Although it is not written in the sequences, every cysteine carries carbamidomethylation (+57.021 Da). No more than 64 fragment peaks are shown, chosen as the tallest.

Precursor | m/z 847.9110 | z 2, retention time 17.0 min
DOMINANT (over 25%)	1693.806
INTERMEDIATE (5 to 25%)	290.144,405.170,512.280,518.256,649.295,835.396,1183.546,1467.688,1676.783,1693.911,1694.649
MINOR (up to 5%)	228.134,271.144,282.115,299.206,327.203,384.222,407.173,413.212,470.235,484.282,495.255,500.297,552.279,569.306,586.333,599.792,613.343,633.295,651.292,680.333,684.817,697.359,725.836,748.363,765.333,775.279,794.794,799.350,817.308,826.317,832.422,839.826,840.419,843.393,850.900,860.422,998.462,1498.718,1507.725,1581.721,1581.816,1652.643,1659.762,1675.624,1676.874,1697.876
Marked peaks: 290.144 y2, 405.170 y3, 518.256 y4, 649.295 y5, 748.363 y6, 835.396 y7, 998.462 y8, 1183.546 y10, 684.817 y12++, 1467.688 y13, 1581.721 y14, 228.134 b2, 327.203 b3, 384.222 b4, 512.280 b5, 569.306 b6, 697.359 b7, 860.422 b8, 725.836 y13-NH3++, 495.255 b5-NH3, 552.279 b6-NH3, 680.333 b7-NH3, 843.393 b8-NH3, 299.206 a3
Match: LNVGQGQYSVMLN[+0.9840]DR [99%]
Modifications: deamidation on N13; Mass error: -1.1 ppm; Bond coverage: 13 of 14; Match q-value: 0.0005; Protein: Aminomethyltransferase (gcvT, B2UNH2); Protein positions: 81-95; Precursor neutral mass: 1693.807 Da

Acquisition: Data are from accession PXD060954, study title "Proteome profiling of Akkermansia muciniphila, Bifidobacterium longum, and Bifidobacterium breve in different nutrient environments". Species: Akkermansia muciniphila ATCC BAA-835. Protein cleavage by trypsin. Instrument of acquisition: timsTOF Pro.